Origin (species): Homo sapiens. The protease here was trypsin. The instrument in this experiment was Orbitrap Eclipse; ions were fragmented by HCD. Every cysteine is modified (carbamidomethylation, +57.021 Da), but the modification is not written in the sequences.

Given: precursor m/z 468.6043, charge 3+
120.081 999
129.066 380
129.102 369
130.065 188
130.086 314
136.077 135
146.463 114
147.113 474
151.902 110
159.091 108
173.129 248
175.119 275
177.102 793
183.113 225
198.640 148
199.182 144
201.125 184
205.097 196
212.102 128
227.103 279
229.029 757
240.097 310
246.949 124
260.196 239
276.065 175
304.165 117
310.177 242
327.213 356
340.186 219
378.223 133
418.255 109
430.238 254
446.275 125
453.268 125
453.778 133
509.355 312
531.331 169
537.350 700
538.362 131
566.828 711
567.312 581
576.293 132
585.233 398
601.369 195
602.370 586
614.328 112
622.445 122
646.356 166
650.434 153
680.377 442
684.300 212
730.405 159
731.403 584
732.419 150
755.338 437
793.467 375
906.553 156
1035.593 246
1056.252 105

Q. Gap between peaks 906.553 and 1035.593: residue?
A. The gap amounts to 129.040; the matching residue is glutamate (E) at residue mass 129.043.

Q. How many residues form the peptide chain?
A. Its length is 13 residues.

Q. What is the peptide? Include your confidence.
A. ISAPELLLHSPAR
Match confidence: almost certain

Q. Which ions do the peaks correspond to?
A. 175.119 y1; 430.238 y4; 680.377 y6; 793.467 y7; 906.553 y8; 453.778 y8++; 1035.593 y9; 566.828 y10++; 378.223 y10+++; 201.125 b2; 183.113 b2-H2O; 173.129 a2